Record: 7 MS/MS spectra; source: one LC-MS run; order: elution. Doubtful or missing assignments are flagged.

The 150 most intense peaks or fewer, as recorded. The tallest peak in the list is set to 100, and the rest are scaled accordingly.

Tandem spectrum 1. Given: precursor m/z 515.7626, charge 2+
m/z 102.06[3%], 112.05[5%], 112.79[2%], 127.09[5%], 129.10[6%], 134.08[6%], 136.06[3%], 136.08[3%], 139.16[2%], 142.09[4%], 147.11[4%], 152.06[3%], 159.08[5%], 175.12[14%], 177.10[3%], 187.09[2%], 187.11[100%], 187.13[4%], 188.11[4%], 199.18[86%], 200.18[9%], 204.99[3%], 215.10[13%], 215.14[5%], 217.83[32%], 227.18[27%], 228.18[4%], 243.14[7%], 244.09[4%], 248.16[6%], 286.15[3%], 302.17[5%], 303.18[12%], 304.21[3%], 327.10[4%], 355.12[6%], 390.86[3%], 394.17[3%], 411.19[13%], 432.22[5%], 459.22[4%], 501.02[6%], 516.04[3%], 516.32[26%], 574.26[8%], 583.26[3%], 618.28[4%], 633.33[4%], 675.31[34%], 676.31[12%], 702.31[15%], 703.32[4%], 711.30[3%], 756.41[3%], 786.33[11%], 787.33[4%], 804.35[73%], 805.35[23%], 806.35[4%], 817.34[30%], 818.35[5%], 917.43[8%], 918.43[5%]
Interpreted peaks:
y1	175.12
y2	303.18
y3	432.22
y4	618.28
y5	675.31
y6	804.35
y7	917.43
y7++	459.22
b2	227.18
y2-NH3	286.15
y6-H2O	786.33
y6-NH3	787.33
a2	199.18
internal LE-CO	215.14
internal LE	243.14
internal GE[Carbamidomethyl]	244.09
Imm-E	102.06
a2 13C	200.18
b2 13C	228.18
y5 13C	676.31
y6 13C	805.35
y6 13C2	806.35
y7 13C	918.43
Sequence: LLEGE[Carbamidomethyl]EQR
Confidence: fair

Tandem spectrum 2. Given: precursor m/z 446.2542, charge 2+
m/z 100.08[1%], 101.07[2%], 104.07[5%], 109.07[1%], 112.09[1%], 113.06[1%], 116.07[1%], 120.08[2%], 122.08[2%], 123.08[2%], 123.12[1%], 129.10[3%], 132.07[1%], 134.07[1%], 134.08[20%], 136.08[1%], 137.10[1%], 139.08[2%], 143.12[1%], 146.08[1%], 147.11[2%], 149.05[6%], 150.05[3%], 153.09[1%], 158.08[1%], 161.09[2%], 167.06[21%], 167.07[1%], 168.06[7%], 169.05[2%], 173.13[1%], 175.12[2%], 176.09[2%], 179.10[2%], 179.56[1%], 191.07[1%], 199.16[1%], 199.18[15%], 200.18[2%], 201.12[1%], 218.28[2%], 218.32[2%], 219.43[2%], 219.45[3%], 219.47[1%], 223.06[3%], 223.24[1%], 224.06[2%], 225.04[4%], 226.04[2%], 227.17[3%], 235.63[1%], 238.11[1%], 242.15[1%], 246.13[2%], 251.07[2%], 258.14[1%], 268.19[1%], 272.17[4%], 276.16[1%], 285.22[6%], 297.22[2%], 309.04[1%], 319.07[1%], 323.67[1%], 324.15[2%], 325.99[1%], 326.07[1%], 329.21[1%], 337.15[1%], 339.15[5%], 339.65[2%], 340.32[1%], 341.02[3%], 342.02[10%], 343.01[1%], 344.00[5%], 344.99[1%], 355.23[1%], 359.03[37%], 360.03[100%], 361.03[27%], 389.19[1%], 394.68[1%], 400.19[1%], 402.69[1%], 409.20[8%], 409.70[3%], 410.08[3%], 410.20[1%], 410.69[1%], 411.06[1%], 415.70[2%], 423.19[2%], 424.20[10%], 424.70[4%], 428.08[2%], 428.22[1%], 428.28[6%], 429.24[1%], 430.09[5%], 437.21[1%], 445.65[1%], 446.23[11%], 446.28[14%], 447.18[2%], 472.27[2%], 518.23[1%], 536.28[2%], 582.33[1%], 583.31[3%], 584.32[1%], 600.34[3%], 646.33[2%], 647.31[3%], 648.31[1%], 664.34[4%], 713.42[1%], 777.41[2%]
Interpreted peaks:
y1	147.11
y2	276.16
y3	423.19
y4	536.28
y5	664.34
y6	777.41
b2	227.17
b3	355.23
y1-H2O	129.10
y2-H2O	258.14
y4-CH4SO	472.27
y5-CH4SO	600.34
y5-H2O	646.33
y5-NH3	647.31
y5-H2O++	323.67
y6-CH4SO	713.42
a2	199.18
Imm-Q	101.07
a2 13C	200.18
y5-NH3 13C	648.31
Sequence: LLQLM[Oxidation]EK as its M+1 isotope
Confidence: good
Modified residues: oxidation on M5 | Molecular formula: C39H71N9O12S | Calculated mass: 889.4943 Da | Order taken from the database: none

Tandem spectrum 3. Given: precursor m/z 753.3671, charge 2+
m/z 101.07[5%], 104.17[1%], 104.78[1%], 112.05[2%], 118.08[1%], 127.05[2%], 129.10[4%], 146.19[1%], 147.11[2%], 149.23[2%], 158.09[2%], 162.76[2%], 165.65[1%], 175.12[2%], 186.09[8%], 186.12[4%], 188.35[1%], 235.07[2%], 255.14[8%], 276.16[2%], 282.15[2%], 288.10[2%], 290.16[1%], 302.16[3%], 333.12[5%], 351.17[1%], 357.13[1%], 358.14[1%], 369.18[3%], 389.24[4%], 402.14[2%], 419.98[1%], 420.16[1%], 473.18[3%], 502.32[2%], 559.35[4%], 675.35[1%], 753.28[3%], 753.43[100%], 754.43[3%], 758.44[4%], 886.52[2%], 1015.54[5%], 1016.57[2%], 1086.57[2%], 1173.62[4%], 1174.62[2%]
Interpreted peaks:
y1	147.11
y2	276.16
y3	389.24
y4	502.32
y5	559.35
y7	758.44
y9	1015.54
y10	1086.57
y11	1173.62
b2	186.09
b3	333.12
b4	420.16
y1-H2O	129.10
b4-H2O	402.14
b5-H2O	473.18
a1	101.07
a2	158.09
internal M[Oxidation]S	235.07
y11 13C	1174.62
Sequence: [Carbamidomethyl]-AGM[Oxidation]SAEQAQGLLEK
Confidence: fair

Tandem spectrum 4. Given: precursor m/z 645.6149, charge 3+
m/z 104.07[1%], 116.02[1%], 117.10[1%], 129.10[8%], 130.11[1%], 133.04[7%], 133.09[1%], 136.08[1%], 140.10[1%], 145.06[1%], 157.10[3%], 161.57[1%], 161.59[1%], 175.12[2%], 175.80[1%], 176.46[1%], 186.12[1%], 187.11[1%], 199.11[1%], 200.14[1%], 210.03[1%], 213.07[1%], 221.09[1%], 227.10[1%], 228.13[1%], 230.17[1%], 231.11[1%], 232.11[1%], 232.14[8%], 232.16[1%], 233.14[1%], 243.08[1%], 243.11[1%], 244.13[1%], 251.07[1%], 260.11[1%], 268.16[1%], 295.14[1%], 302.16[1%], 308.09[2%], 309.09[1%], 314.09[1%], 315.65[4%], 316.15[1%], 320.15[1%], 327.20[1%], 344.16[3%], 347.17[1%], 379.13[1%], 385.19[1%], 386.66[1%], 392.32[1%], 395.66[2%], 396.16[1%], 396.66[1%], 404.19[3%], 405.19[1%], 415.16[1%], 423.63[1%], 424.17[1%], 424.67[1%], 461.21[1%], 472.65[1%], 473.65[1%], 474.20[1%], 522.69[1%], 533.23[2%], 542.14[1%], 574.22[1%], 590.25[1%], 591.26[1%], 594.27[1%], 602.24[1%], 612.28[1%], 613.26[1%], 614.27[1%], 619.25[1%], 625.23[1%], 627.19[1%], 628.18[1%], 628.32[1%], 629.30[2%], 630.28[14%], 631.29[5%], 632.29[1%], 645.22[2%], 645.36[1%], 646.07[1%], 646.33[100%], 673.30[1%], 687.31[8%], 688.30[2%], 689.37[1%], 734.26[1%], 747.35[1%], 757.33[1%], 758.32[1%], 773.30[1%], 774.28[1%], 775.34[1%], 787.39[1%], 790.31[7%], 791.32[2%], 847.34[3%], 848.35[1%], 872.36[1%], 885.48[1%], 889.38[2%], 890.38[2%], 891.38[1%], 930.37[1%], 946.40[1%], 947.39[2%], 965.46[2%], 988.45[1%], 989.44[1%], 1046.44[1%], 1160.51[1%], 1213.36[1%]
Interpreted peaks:
y1	175.12
y2	232.14
y3	347.17
y4	404.19
y5	533.23
y6	630.28
y6++	315.65
y7	790.31
y7++	395.66
y8	889.38
y9	988.45
y10	1160.51
b2	157.10
b3	244.13
b8	775.34
b9	947.39
y6-H2O	612.28
y6-NH3	613.26
y7-NH3	773.30
y7-H2O++	386.66
y8-NH3	872.36
b8-H2O	757.33
b8-NH3	758.32
b9-NH3	930.37
a2	129.10
internal SG	145.06
internal VS	187.11
internal PE-CO	199.11
internal NI-CO	200.14
internal PE	227.10
internal NI	228.13
internal VC[Carbamidomethyl]	260.11
Imm-C(cam)	133.04
a2 13C	130.11
y2 13C	233.14
y7++ 13C	396.16
y7++ 13C2	396.66
y4 13C	405.19
y6 13C	631.29
y6 13C2	632.29
y7 13C	791.32
y8 13C	890.38
y8 13C2	891.38
Sequence: GVSGSC[Carbamidomethyl]NID[Carbamidomethyl]VVC[Carbamidomethyl]PEGDGR
Confidence: fair

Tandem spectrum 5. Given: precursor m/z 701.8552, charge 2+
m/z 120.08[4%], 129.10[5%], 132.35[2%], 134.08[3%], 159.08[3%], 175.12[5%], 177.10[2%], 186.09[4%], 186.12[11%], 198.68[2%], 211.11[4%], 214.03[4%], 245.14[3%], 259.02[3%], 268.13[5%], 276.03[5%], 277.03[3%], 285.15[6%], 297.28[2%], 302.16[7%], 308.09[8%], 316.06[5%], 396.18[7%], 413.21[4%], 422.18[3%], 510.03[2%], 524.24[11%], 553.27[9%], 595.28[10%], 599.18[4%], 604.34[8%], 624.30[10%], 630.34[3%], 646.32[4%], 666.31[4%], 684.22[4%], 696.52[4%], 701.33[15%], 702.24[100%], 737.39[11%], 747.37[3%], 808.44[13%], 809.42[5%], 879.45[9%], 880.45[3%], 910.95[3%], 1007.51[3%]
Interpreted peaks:
y1	175.12
y4	553.27
y5	624.30
y6	737.39
y7	808.44
y8	879.45
y9	1007.51
b2	211.11
b3	268.13
b4	396.18
b5	524.24
b6	595.28
b7	666.31
internal AS	159.08
internal GQ	186.09
y8 13C	880.45
Sequence: LN[Ammonia-loss]GQQAALASQYR
Confidence: fair
Lower-ranked matches: LNGQ[Ammonia-loss]QAALASQYR - speculative
The doubt is over which residue is modified.

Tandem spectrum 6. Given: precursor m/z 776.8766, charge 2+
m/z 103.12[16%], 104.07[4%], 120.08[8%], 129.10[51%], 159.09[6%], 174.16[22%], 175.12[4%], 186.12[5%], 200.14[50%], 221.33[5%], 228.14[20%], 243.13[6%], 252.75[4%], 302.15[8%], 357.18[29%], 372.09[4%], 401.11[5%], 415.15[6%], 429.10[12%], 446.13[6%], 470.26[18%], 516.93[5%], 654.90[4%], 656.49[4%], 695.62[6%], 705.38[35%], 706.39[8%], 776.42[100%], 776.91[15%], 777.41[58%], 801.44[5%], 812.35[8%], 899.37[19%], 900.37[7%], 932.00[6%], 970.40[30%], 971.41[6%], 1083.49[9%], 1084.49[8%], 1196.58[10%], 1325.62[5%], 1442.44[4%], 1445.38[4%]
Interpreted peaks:
y1	175.12
y6	812.35
y7	899.37
y8	970.40
y9	1083.49
y10	1196.58
y11	1325.62
b2	228.14
b3	357.18
b4	470.26
a2	200.14
internal LE	243.13
Imm-F	120.08
y7 13C	900.37
y8 13C	971.41
y9 13C	1084.49
Sequence: [Carbamidomethyl]-GLELIASENFC[Carbamidomethyl]SR
Confidence: fair

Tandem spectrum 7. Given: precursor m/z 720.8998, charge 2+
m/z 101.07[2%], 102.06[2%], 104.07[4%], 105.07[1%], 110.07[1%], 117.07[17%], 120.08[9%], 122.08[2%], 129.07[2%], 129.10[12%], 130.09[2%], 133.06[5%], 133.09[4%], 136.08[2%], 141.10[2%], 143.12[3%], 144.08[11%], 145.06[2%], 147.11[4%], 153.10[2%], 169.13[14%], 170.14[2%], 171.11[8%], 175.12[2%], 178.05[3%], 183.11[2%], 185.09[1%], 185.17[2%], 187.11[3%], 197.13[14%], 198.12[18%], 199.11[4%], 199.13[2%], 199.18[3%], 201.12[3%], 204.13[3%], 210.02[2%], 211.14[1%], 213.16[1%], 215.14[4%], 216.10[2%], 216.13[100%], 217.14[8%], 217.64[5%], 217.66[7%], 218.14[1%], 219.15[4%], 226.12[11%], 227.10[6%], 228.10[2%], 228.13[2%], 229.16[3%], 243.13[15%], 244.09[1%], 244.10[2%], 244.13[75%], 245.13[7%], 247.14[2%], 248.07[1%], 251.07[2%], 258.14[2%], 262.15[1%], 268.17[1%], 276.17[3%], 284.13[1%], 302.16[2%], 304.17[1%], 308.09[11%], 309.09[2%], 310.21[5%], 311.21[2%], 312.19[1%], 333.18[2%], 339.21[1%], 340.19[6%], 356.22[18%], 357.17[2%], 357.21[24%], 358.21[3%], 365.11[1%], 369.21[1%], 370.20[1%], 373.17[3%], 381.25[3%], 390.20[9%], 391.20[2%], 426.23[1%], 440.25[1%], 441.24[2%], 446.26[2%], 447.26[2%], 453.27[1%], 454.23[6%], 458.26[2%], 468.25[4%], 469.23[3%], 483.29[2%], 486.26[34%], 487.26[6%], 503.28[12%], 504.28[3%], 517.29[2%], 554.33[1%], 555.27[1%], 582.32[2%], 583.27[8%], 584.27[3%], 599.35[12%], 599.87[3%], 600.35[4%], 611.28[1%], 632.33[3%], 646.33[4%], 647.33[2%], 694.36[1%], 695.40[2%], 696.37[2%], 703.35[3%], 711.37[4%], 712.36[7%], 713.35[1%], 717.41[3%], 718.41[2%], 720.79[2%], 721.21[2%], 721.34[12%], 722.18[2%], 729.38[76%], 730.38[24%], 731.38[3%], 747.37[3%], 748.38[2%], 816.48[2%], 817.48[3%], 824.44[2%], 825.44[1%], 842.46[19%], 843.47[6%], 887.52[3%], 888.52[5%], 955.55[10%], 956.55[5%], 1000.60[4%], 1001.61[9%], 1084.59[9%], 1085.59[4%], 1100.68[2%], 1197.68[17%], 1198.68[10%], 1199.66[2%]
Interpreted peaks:
y1	147.11
y3	390.20
y4	503.28
y5	632.33
y6	729.38
y7	842.46
y8	955.55
y9	1084.59
y10	1197.68
b1	145.06
b2	244.13
b3	357.21
b4	486.26
y1-H2O	129.10
y1-NH3	130.09
y2-H2O	258.14
y3-NH3	373.17
y6-H2O	711.37
y6-NH3	712.36
y7-H2O	824.44
b2-H2O	226.12
b3-H2O	339.21
b4-H2O	468.25
a1	117.07
a2	216.13
a4	458.26
internal VL-CO	185.17
internal PE-CO	199.11
internal IP	211.14
internal VL	213.16
internal LE-CO	215.14
internal PE	227.10
internal LN	228.13
internal LE	243.13
internal IPE	340.19
internal LEL	356.22
internal ELIP	453.27
internal PELN	454.23
internal PELNE	583.27
Imm-E	102.06
a2 13C	217.14
a2 13C2	218.14
b2 13C	245.13
b3 13C	358.21
y3 13C	391.20
b4 13C	487.26
y4 13C	504.28
internal PELNE 13C	584.27
y6 13C	730.38
y6 13C2	731.38
y7-H2O 13C	825.44
y7 13C	843.47
y8 13C	956.55
y9 13C	1085.59
y10 13C	1198.68
Sequence: [Carbamidomethyl]-SVLELIPELNEK
Confidence: tentative

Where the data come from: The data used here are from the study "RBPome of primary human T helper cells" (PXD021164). The sample was prepared from Homo sapiens. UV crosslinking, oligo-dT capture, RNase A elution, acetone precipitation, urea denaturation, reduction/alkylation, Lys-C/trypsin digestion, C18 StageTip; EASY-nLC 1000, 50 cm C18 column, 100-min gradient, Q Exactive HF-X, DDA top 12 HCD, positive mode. Sample conditions: material: CD4+ T helper cells (TH0 culture); treatment: no UV crosslinking; extract: oligo-dT RNA interactome capture eluate, RNase treated. Cleaved with trypsin. Peptide fragmentation: HCD.